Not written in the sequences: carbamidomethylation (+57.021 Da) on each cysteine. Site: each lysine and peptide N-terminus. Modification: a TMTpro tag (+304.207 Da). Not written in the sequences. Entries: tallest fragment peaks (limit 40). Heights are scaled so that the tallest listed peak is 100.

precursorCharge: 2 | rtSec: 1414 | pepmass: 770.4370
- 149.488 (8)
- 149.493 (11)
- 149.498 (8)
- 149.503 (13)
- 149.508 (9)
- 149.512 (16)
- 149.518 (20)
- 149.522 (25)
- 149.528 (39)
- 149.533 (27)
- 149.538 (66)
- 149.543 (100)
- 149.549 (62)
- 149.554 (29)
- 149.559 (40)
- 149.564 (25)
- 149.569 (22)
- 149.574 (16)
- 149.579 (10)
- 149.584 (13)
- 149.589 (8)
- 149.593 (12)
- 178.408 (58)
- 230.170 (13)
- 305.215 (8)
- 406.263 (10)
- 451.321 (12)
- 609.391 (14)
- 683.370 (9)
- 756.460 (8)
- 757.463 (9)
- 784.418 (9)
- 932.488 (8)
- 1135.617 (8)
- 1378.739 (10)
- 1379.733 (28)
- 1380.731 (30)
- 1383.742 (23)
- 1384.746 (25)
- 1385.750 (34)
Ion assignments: [(305.215, "tag ion"), (406.263, "b1"), (451.321, "y1"), (609.391, "y3"), (683.370, "b3"), (756.460, "y4"), (784.418, "b4")]
Rank 1: TNYTFGTK, probability 0.75 or something unlisted, probability 0.25
Observed mass: 1538.859 Da

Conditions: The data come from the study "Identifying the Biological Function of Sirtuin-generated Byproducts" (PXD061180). Organism of origin: Homo sapiens. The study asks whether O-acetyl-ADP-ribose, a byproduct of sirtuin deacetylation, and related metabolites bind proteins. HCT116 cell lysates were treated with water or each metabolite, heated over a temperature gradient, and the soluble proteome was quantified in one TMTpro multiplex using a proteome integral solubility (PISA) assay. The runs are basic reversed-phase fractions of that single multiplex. Conditions of this sample: strain: HCT116; material: cell lysate; extract: soluble fraction after 48-58 °C heat gradient; multiplexed treatments: water control, O-acetyl-ADP-ribose, ADP-ribose, nicotinamide, NAD, AMP (1 mM each). The proteins were cleaved with trypsin. Measured on Orbitrap Fusion Lumos (HCD).